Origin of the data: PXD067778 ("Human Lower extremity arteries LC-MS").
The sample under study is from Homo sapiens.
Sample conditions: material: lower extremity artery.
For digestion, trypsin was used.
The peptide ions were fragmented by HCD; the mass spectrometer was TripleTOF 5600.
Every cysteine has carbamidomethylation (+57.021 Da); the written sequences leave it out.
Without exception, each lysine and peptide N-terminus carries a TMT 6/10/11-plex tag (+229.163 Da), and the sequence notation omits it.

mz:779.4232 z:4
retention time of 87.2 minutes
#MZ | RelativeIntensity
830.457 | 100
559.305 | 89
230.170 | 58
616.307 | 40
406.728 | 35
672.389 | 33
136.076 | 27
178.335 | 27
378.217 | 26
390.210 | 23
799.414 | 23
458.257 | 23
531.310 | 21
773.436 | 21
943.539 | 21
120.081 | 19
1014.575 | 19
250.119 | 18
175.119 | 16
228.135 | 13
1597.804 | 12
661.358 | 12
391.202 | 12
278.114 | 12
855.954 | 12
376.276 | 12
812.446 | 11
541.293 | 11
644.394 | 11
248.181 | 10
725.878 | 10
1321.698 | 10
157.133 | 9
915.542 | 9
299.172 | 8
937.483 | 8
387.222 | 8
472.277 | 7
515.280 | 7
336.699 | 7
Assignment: GGNTLTGLALNYIFENSFKPEAGSR
Confidence: confident, 99%
Mods: only the fixed ones
Calculated monoisotopic mass: 3113.6551 Da
Mass error: +2.7 ppm
Share of listed intensity explained: 81%
Source protein: Collagen alpha-1(XIV) chain (COL14A1, Q05707)
Residues: 232-256
Organism: Homo sapiens
Precursor neutral mass: 3113.664 Da
Order taken from the database: G1-N3, L10-N11, N16-K19, P20-E21, A22-S24
Peaks accounted for:
ion	m/z
y1	175.119
y4	390.210
y6	616.307
y10	1321.698
y10(2+)	661.358
y11(2+)	725.878
y12	1597.804
y12(2+)	799.414
y13(2+)	855.954
y14(2+)	937.483
b3	458.257
b4	559.305
b5	672.389
b6	773.436
b7	830.457
b8	943.539
b9	1014.575
b4-H2O	541.293
b7-H2O	812.446
a4	531.310
a5	644.394
a8	915.542
int. LN	228.135
int. NY-CO	250.119
int. NY	278.114
int. ALN	299.172
Imm-F	120.081
Imm-Y	136.076
cleaved tag	230.170